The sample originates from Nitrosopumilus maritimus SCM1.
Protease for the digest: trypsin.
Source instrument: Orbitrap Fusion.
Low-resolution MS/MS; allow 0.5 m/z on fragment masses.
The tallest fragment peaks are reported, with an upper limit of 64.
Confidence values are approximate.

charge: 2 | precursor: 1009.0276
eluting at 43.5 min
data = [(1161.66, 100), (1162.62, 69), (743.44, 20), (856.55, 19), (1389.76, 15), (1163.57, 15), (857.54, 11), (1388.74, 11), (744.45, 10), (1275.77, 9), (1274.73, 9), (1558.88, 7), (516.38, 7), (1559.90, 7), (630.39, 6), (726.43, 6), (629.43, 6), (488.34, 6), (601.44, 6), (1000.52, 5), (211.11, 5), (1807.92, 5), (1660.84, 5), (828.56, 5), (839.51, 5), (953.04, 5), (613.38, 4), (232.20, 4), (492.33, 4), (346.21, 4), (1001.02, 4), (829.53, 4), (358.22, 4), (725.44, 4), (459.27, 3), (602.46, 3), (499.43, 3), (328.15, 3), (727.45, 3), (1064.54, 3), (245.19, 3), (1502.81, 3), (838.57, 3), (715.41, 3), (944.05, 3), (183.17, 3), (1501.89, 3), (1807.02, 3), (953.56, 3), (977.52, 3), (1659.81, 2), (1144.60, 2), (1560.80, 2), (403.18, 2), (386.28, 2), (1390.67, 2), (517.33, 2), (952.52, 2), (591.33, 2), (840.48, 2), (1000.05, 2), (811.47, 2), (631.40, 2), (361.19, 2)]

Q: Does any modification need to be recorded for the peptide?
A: No, none to report.

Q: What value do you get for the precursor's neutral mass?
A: It is 2016.041 Da, since (m/z − 1.00728) × 2 gives that value.

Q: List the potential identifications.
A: LPFTGLNIPSGSEIVMEGR [0.99]

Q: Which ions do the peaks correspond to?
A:
- a2, 183.17
- b2, 211.11
- y2, 232.20
- b3, 358.22
- y3, 361.19
- b4, 459.27
- a5, 488.34
- y4, 492.33
- b5, 516.38
- b5 iso1, 517.33
- y5, 591.33
- a6, 601.44
- b6, 629.43
- a7, 715.41
- b7-H2O, 725.44
- b7-NH3, 726.43
- b7-NH3 iso1, 727.45
- b7, 743.44
- b7 iso1, 744.45
- a8, 828.56
- b8-H2O, 838.57
- b8-NH3, 839.51
- b8-NH3 iso1, 840.48
- b8, 856.55
- b8 iso1, 857.54
- y18^2, 952.52
- b9, 953.56
- y9, 977.52
- y10, 1064.54
- y11-NH3, 1144.60
- y11, 1161.66
- y11 iso1, 1162.62
- y12, 1274.73
- y13, 1388.74
- y14, 1501.89
- y14 iso1, 1502.81
- y15, 1558.88
- y15 iso1, 1559.90
- y16, 1659.81
- y17, 1807.02

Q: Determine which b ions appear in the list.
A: b2, b3, b4, b5, b6, b7, b8 and b9.

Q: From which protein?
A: Anhydromevalonate phosphate decarboxylase (Nmar_1597, A9A615), residues 221 to 239.